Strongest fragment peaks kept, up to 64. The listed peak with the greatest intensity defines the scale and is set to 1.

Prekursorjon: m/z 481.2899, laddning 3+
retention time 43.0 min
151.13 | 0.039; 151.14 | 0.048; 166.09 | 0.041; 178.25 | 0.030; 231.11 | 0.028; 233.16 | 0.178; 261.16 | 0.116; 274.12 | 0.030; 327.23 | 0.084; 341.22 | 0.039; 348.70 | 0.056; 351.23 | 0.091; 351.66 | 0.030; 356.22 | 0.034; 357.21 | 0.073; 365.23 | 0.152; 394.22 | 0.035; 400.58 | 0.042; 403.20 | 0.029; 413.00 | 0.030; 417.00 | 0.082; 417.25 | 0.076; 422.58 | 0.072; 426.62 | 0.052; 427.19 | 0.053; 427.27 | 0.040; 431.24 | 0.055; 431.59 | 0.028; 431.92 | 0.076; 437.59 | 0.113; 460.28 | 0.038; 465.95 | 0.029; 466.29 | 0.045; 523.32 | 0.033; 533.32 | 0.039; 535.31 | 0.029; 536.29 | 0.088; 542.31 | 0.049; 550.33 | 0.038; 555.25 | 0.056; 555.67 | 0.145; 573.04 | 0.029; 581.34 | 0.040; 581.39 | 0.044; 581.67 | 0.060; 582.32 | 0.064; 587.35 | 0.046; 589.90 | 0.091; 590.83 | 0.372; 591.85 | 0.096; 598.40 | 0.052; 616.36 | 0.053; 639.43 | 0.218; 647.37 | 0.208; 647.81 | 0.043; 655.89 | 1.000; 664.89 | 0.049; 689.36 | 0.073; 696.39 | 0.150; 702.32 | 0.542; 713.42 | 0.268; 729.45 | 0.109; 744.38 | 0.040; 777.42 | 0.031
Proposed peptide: KRVTIMPKDIQL
ID confidence: firm, 99%
Modified residues: none | Molecular formula: C64H116N18O17S | Mass error: -0.5 ppm | Intensity explained: 38% | Cleavages seen: 6 of 11 | Measured neutral mass: 1440.848 Da
What each peak is: 655.89 = b11++, 713.42 = y6, 647.37 = b11-NH3++, 365.23 = b6++, 696.39 = y6-NH3, 729.45 = b6, 591.85 = b10++, 357.21 = y6++, 582.32 = internal PKDIQ, 348.70 = y6-NH3++, 616.36 = y5, 598.40 = b5, 356.22 = y3-NH3, 535.31 = b9++

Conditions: Sample origin: Homo sapiens. Experimental condition: material: CD34-enriched hematopoietic progenitor cells from mobilized blood; clinical group: benign (no hematological malignancy); extract: HLA class I peptides (W6/32 immunoaffinity); method: nano-LC-MS/MS, Orbitrap Fusion Lumos, CID, positive. These peptides were analyzed without prior protease digestion. The peptide ions were fragmented by CID.